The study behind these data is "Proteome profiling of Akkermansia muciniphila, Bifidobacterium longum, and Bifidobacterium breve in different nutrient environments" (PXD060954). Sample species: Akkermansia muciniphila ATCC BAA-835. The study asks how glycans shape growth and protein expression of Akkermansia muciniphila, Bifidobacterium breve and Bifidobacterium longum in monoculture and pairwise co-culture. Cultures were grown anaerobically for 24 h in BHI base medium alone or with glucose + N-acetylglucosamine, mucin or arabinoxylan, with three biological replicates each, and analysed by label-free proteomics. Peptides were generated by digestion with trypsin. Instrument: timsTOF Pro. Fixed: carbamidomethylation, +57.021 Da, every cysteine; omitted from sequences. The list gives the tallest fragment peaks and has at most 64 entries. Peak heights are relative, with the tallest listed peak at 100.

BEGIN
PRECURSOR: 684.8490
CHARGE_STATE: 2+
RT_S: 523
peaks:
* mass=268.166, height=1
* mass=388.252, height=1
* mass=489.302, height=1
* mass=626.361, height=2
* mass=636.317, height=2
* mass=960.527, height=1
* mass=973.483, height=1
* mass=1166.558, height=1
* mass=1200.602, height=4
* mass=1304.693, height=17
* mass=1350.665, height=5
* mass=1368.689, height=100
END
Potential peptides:
1) PAVQEM(ox)AHTLAGK, fairly confident, 90%
PTMs: oxidation on M6
Chemical formula: C58H97N17O19S
Theoretical neutral mass: 1367.6867 Da
Error: -2.4 ppm
Explained intensity: 82%
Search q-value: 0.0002
Species: Akkermansia muciniphila
Stretches of unproven order: E5-A7, L10-K13
Fragment assignments:
b3 268.17
y4 388.25
y5 489.30
y6 626.36
y12²⁺ 636.32
y9 973.48
y11 1200.60
prec 1368.69